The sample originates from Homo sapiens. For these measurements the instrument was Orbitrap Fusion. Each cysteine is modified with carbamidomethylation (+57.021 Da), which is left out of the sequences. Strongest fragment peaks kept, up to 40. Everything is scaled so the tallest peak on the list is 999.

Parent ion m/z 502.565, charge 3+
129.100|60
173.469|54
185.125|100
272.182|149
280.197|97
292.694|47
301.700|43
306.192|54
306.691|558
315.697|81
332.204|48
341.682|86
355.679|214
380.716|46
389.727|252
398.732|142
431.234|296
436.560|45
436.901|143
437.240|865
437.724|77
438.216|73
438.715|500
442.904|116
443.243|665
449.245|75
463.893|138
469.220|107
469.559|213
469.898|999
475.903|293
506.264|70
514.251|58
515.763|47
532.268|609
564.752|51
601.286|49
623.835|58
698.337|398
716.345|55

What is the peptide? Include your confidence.
#1 R(+10)LPR(+10)S(ph)PS(ph)PYSR(+10) (high)

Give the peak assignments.
y1 185.125
b4(2+) 272.182
b2 280.197
b5-H3PO4(2+) 306.691
b5(2+) 355.679
b7-H3PO4(2+) 438.715
precursor-H3PO4(3+) 469.898
y4-H2O 514.251
y4 532.268
y9-H3PO4(2+) 564.752
y5-H3PO4 601.286
y6-H3PO4 698.337